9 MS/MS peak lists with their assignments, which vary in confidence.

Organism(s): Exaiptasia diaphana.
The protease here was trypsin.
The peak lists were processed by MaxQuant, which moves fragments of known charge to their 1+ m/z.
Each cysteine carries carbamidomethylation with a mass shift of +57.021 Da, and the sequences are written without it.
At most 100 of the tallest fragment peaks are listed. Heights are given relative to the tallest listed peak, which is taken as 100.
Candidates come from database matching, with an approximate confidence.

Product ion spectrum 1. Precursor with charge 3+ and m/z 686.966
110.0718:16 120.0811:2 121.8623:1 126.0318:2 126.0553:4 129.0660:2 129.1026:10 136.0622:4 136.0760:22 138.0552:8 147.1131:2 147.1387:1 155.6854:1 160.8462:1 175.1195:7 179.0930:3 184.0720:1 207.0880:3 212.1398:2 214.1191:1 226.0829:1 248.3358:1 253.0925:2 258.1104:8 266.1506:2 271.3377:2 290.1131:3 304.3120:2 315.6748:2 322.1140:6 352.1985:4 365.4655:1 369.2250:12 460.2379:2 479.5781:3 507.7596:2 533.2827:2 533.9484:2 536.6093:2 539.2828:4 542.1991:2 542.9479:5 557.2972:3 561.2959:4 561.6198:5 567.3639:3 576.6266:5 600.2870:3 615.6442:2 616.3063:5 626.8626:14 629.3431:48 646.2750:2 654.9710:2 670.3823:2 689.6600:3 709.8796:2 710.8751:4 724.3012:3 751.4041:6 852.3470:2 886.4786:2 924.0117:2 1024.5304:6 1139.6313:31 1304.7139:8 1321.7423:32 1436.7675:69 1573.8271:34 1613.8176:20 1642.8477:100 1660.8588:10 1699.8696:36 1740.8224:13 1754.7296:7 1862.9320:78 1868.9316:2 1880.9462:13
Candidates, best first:
1) YGS(ph)HDS(ph)LPRKEPYPPR | 0.99
Elemental formula: C85H129N25O31P2
Fragment annotation: immonium H 110.0718, immonium Y 136.0760, y1 175.1195, int. HD 253.0925, b3-H3PO4 290.1131, y3-NH3 352.1985, y3 369.2250, b5-H3PO4 542.1991, y10 2+ 626.8626, y5 629.3431, y7 886.4786, y9 1139.6313, y11-H3PO4 1321.7423, y12-H3PO4 1436.7675, y13-H3PO4 1573.8271, y14-H3PO4 1740.8224

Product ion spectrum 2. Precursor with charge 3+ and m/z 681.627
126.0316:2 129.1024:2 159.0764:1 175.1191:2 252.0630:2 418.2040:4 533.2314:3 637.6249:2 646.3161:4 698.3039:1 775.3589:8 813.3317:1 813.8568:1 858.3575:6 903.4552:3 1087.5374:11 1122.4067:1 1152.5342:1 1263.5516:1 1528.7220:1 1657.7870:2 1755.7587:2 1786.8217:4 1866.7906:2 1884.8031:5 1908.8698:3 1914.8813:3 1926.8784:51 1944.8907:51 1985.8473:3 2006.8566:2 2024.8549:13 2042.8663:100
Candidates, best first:
1) GTEEERSS(ph)PSKEIDQDR | 0.80
2) GTEEERS(ph)SPSKEIDQDR | 0.15
Positional isomers that this scan does not fully resolve.
Fragment annotation for the leading candidate: b2 159.0764, y1 175.1191, y3 418.2040, y4 533.2314, y5 646.3161, y6 775.3589, b14 2+ 813.3317, y13 2+ 813.8568, b8-H3PO4 858.3575, y7 903.4552, y9 1087.5374, b10-H2O 1122.4067, y14-H3PO4 1657.7870, y14 1755.7587, y15-H3PO4 1786.8217, y15-H2O 1866.7906, y15 1884.8031, y16 1985.8473, precursor 2042.8663

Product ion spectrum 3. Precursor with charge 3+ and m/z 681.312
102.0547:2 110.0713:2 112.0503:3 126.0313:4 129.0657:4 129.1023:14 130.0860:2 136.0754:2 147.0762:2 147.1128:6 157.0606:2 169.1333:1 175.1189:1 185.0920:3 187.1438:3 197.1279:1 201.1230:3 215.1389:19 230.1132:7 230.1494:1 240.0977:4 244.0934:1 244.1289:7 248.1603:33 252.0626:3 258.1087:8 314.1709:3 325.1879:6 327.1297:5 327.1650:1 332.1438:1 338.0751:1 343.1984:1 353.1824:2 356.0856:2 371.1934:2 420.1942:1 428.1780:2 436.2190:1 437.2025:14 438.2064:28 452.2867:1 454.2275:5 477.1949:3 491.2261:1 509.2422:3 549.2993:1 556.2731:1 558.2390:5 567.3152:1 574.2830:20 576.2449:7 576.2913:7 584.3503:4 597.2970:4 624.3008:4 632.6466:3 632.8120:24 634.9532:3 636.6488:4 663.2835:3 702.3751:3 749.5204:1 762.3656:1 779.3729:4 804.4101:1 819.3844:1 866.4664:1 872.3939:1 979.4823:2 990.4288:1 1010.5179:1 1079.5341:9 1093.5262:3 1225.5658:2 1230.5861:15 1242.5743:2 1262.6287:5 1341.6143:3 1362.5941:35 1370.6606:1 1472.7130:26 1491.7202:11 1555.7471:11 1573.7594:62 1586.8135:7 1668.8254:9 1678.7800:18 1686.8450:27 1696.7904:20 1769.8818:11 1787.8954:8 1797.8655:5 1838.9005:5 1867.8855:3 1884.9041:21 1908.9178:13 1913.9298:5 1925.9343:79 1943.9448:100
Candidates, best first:
1) SS(ph)TLTLEHNNYKPNDTK | 0.45
2) S(ph)STLTLEHNNYKPNDTK | 0.45
Positional isomers that this scan does not fully resolve.
Fragment annotation for the leading candidate: immonium E 102.0547, immonium H 110.0713, y1-H2O 129.1023, y1-NH3 130.0860, immonium Y 136.0754, y1 147.1128, b2-H3PO4 157.0606, y4-H2O 2+ 230.1132, y2-H2O 230.1494, y2 248.1603, b3-H3PO4 258.1087, int. PND 327.1297, b3-H2O 338.0751, b3 356.0856, b4-H3PO4 371.1934, int. PNDT 428.1780, y5-H2O 556.2731, y5 574.2830, y6 702.3751, y8 979.4823, y9 1093.5262, y10 1230.5861, b11-H3PO4 1242.5743, y11-H2O 1341.6143, b12-H3PO4 1370.6606, y12 1472.7130, y13-H2O 1555.7471, y13 1573.7594, y14-H2O 1668.8254, y14 1686.8450, b15-H3PO4 1696.7904, y15-H2O 1769.8818, y15 1787.8954

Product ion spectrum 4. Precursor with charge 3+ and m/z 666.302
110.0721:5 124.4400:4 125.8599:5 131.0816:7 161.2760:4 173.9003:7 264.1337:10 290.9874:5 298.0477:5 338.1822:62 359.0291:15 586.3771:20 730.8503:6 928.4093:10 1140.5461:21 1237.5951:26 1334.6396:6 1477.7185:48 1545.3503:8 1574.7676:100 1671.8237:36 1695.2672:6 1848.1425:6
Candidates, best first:
1) SAS(ph)PPPRPAQPTNYDYR | 0.60
2) S(ph)ASPPPRPAQPTNYDYR | 0.25
Positional isomers that this scan does not fully resolve.
Fragment annotation for the leading candidate: a2 131.0816, y2 338.1822, y12-NH3 2+ 730.8503, y7 928.4093, y12 1477.7185, y13 1574.7676, y14 1671.8237

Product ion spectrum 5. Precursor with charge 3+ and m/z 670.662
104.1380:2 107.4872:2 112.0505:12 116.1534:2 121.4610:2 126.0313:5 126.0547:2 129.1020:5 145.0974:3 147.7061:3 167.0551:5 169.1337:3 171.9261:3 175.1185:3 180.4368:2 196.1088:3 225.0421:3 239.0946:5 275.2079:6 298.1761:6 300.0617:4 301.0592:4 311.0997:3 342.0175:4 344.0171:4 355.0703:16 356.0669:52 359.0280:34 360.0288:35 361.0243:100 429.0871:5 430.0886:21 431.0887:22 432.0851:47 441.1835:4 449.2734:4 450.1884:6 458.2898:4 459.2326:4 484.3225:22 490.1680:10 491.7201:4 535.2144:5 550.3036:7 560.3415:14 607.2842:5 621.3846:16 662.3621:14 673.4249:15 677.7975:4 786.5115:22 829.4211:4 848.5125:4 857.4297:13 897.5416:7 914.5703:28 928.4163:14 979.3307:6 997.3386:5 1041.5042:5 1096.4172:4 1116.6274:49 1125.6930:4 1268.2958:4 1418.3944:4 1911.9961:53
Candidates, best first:
1) S(ph)DSFHQQSVQLLDAVKK | 0.60
2) SDS(ph)FHQQSVQLLDAVKK | 0.25
3) something else | 0.15
Positional isomers that this scan does not fully resolve.
Fragment annotation for the leading candidate: y1-H2O 129.1020, y2 275.2079, y8-NH3 2+ 449.2734, b8-H3PO4 2+ 450.1884, b8-H2O 2+ 490.1680, y5 560.3415, y6 673.4249, y7 786.5115, y8-NH3 897.5416, y8 914.5703, b8-H2O 979.3307, b8 997.3386, b9 1096.4172

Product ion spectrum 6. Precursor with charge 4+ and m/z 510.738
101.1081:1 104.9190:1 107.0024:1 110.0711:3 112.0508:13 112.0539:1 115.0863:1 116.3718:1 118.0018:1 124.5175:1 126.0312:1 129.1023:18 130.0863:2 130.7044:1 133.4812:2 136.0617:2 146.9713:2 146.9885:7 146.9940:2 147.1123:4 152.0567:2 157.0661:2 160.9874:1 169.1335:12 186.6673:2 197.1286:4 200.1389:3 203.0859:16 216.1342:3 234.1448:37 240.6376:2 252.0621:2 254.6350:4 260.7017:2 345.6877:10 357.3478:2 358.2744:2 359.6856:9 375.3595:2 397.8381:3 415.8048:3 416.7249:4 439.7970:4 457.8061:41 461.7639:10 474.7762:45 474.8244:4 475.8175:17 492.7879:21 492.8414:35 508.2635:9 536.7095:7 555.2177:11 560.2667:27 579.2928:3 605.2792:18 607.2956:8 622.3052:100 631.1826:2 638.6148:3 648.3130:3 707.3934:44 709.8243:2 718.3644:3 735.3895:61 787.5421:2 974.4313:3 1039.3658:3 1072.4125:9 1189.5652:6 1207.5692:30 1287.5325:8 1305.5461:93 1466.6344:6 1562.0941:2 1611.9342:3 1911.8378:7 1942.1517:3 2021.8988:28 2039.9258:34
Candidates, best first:
1) KGQGHNLPVGTSHS(ph)PNDSK | 0.75
2) KGQGHNLPVGTS(ph)HSPNDSK | 0.15
3) KGQGHNLPVGT(ph)SHSPNDSK | 0.05
Positional isomers that this scan does not fully resolve.
Fragment annotation for the leading candidate: a1 101.1081, immonium H 110.0711, y1-H2O 129.1023, y1-NH3 130.0863, y1 147.1123, int. PV-CO 169.1335, int. PV 197.1286, y2-H2O 216.1342, y2 234.1448, b5 2+ 254.6350, b7-NH3 2+ 359.6856, b8 2+ 416.7249, b5 508.2635, y10 2+ 555.2177, y5 560.2667, int. PVGTSH 579.2928, b6-NH3 605.2792, b6 622.3052, a7 707.3934, y13 2+ 709.8243, b7-NH3 718.3644, b7 735.3895, y12-H3PO4 1207.5692, y12-H2O 1287.5325, y12 1305.5461, y18 1911.8378, precursor 2039.9258

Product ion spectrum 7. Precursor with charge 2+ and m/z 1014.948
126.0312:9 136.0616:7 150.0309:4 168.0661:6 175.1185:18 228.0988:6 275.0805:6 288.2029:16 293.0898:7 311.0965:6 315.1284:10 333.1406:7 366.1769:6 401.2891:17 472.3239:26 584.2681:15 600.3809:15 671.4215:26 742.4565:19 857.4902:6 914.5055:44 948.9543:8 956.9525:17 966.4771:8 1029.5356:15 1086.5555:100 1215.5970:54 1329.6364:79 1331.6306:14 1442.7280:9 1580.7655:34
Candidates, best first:
1) ASSSS(ph)SLNEGDGDAAQALLR | 0.35
2) ASSSSS(ph)LNEGDGDAAQALLR | 0.25
3) ASS(ph)SSSLNEGDGDAAQALLR | 0.15
4) AS(ph)SSSSLNEGDGDAAQALLR | 0.10
5) something else | 0.15
Positional isomers that this scan does not fully resolve.
Fragment annotation for the leading candidate: y1 175.1185, b3-H2O 228.0988, y2 288.2029, b4-H2O 315.1284, b4 333.1406, y3 401.2891, y4 472.3239, y5 600.3809, y6 671.4215, y7 742.4565, y8 857.4902, y9 914.5055, y10 1029.5356, y11 1086.5555, y12 1215.5970, y13 1329.6364, y14 1442.7280

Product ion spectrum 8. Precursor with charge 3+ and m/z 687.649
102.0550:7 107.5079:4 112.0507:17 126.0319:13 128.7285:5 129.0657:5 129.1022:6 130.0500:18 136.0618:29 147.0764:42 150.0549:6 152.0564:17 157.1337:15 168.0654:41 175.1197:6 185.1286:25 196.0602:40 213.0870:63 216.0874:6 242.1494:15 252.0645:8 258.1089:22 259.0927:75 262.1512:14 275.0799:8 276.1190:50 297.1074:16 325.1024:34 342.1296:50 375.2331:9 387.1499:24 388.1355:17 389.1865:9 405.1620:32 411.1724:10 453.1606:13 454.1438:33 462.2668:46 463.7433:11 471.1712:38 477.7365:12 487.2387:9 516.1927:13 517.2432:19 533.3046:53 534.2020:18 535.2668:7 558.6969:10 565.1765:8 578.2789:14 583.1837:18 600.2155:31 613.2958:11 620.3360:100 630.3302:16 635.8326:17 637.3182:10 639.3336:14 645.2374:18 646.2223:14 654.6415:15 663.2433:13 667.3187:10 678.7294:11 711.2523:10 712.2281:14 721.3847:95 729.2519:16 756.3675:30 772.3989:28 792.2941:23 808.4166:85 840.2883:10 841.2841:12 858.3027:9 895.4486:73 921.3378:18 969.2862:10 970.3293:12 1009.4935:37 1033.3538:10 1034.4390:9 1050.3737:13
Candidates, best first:
1) LAGM(ox)QLGS(ph)PTNSSTSASLSR | 0.98
Elemental formula: C79H138N25O35PS
Fragment annotation: a2 157.1337, y1 175.1197, b2 185.1286, b3 242.1494, int. SST-H2O 258.1089, y2 262.1512, int. SST 276.1190, y3 375.2331, b4 389.1865, y4 462.2668, b5 517.2432, y5 533.3046, b6-NH3 613.2958, y6 620.3360, b6 630.3302, y14-H3PO4 2+ 667.3187, y7 721.3847, b8-H3PO4 756.3675, y8 808.4166, y9 895.4486, y10 1009.4935, b10-H2O 1034.4390

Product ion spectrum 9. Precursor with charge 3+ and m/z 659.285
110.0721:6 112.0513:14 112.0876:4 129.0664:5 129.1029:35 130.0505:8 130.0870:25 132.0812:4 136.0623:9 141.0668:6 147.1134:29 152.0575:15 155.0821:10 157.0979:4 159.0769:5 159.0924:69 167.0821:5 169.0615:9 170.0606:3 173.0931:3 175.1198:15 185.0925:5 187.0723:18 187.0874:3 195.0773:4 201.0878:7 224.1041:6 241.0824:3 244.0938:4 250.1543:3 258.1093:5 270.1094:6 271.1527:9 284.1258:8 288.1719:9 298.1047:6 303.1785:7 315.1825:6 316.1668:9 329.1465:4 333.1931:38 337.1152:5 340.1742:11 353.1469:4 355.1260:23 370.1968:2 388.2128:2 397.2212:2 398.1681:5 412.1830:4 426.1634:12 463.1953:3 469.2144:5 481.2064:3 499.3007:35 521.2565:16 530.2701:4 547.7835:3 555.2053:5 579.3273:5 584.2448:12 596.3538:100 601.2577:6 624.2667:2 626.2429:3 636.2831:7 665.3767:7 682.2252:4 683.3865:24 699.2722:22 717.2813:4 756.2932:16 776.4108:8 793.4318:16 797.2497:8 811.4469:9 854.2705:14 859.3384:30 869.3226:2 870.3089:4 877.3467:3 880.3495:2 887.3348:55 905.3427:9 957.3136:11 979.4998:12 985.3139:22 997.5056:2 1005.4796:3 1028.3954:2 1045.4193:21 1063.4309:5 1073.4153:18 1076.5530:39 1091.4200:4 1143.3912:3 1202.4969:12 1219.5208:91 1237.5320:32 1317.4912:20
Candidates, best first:
1) EGEGAEAAS(ph)PGEQSPPVQR | 0.95
Elemental formula: C77H123N24O35P
Fragment annotation: immonium R-NH3 112.0876, a2 159.0769, b2-H2O 169.0615, y1 175.1198, b2 187.0723, int. GEG 244.0938, y4 2+ 250.1543, int. EGA 258.1093, int. PGE 284.1258, b3-H2O 298.1047, y2 303.1785, int. GAEA 329.1465, y6-H2O 2+ 333.1931, b4-H2O 355.1260, y7-H2O 2+ 397.2212, int. PGEQ 412.1830, b5-H2O 426.1634, y4 499.3007, y10 2+ 547.7835, b6-H2O 555.2053, y5-NH3 579.3273, y5 596.3538, b7-H2O 626.2429, y6-H2O 665.3767, y6 683.3865, y7-H2O 793.4318, y7 811.4469, y9-H2O 979.4998, y9 997.5056, y10-H2O 1076.5530